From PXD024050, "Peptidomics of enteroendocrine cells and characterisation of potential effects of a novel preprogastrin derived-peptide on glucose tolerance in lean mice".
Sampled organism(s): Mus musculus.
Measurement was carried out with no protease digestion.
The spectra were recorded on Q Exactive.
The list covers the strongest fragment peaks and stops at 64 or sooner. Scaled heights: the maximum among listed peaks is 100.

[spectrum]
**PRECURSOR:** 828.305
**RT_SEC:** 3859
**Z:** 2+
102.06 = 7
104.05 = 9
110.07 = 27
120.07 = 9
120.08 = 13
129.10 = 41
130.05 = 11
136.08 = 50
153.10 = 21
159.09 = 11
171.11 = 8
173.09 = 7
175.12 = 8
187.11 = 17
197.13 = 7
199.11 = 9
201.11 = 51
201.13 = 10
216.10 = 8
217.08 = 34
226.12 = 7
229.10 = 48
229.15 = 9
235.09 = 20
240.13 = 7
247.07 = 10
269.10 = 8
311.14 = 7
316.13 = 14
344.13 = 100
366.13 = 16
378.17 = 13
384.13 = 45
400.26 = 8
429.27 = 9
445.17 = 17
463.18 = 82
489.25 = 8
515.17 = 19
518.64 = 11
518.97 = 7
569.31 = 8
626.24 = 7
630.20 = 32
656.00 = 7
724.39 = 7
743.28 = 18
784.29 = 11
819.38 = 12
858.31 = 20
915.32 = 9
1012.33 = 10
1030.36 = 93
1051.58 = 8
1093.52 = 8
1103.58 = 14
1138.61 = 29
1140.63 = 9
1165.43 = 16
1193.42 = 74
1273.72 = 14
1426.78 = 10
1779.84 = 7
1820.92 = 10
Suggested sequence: DMHMDLDGDYPMDT [0.99]
Molecular formula: C67H98N16O27S3 | Explained intensity: 64% | Bond coverage: 11 of 13 | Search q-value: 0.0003 | Organism: Mus musculus | Measured neutral mass: 1654.595 Da
Ions assigned: 102.06 is y1-H2O; 104.05 is immonium M; 110.07 is immonium H; 120.07 is y1; 136.08 is immonium Y; 201.11 is int(PM-CO); 217.08 is y2-H2O; 229.10 is int(PM); 235.09 is y2; 247.07 is b2; 269.10 is int(MH); 344.13 is int(PMD); 384.13 is b3; 445.17 is y4-H2O; 463.18 is y4; 515.17 is b4; 626.24 is y5; 630.20 is b5; 743.28 is b6; 858.31 is b7; 915.32 is b8; 1030.36 is b9; 1165.43 is a10; 1193.42 is b10